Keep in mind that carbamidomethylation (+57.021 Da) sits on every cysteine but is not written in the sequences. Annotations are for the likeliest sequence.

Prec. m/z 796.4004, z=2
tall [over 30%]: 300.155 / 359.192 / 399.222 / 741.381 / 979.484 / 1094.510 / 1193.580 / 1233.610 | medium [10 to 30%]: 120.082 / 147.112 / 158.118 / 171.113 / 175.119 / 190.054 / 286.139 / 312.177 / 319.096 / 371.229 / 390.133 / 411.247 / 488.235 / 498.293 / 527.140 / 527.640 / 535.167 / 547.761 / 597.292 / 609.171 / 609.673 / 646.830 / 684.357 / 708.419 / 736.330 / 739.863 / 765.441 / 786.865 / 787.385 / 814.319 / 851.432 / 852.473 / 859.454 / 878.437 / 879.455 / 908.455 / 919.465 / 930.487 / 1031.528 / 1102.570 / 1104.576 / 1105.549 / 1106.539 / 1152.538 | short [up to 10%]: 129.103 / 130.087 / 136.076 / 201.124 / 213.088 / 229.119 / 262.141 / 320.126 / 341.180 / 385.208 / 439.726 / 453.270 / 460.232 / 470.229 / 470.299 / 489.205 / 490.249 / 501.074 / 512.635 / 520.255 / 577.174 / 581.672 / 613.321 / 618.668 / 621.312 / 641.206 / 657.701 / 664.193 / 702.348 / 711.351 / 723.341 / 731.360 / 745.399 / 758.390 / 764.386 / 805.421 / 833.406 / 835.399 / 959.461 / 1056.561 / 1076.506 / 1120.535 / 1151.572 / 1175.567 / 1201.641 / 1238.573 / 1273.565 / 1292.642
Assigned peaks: 129.103 -> y1-18; 130.087 -> y1-17; 147.112 -> y1; 171.113 -> b2; 201.124 -> internal EV-28; 213.088 -> internal PD; 229.119 -> internal EV; 262.141 -> y2; 286.139 -> internal GEV; 300.155 -> b3; 341.180 -> y3-18; 359.192 -> y3; 371.229 -> a4; 385.208 -> internal GEVV; 399.222 -> b4; 439.726 -> y8^2+; 470.229 -> y4-18; 470.299 -> a5; 488.235 -> y4; 490.249 -> y9^2+; 498.293 -> b5; 547.761 -> y10^2+; 597.292 -> y11^2+; 613.321 -> b6; 646.830 -> y12^2+; 684.357 -> y6; 702.348 -> y13-18^2+; 711.351 -> y13^2+; 723.341 -> b14^2+; 739.863 -> y14^2+; 741.381 -> y7; 787.385 -> parent-18^2+; 833.406 -> b8-18; 851.432 -> b8; 878.437 -> y8; 908.455 -> b9; 979.484 -> y9; 1076.506 -> y10-18; 1094.510 -> y10; 1104.576 -> b11; 1175.567 -> y11-18; 1193.580 -> y11; 1233.610 -> b12; 1292.642 -> y12
Proposed peptide: LGEVVN(deam)THGPVEPDK 99%
Mods: deamidation on N6
Elemental formula: C69H110N18O25
Theoretical neutral mass: 1590.7890 Da
Error: -1.7 ppm
Backbone bonds with an ion: 13 of 14
From protein: Glycylpeptide N-tetradecanoyltransferase 1 (NMT1, P30419)
Location: 128-142
Species: Homo sapiens
Observed mass: 1590.786 Da
Residues whose order the peaks leave open: P10-V11

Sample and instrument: Species sampled: Homo sapiens. Sample conditions: run type: fraction series; strain: HEK293; material: cells; fraction: 05. The protein sample was treated with trypsin for digestion. Frag. method: HCD.